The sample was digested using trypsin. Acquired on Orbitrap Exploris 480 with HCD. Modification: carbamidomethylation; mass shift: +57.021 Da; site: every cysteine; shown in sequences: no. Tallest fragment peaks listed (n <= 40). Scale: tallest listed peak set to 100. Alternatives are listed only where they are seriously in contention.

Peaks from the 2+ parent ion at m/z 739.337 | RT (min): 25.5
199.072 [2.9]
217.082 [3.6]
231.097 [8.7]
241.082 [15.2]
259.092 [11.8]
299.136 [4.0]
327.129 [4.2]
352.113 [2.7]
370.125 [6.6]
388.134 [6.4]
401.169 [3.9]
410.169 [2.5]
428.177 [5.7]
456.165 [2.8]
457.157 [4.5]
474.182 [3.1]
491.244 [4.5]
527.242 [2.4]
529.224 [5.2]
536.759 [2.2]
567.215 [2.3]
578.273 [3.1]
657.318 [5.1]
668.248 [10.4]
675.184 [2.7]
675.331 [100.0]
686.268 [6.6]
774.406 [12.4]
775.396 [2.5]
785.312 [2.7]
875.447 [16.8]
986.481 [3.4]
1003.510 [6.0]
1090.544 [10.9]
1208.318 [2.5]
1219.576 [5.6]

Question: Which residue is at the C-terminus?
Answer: K, that is, lysine.

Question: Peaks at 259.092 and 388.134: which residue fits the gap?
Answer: The observed gap, 129.042, agrees with the residue mass of glutamate (E), 129.043.

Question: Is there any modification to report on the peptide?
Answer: None to report.

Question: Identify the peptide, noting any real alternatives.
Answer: {"EEESQTVPSSEQK": "near certain, 99%"}

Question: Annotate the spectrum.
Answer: y4 (491.244); y5 (578.273); y6 (675.331); y7 (774.406); y8 (875.447); y9 (1003.510); y10 (1090.544); y11 (1219.576); b2 (259.092); b3 (388.134); y6-H2O (657.318); y9-NH3 (986.481); y10-H2O 2+ (536.759); b2-H2O (241.082); b3-H2O (370.125); b4-H2O (457.157); b6-H2O (686.268); a2 (231.097); int ES-H2O (199.072); int ES (217.082); int PSSE (401.169); int EESQ (474.182); int PSSEQ (529.224)

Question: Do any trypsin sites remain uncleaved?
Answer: Zero missed sites.

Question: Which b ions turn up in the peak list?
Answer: b2 and b3.

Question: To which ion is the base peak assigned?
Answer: The ion observed at m/z 675.331 is y6. It represents the last 6 residues (PSSEQK), charge 1+.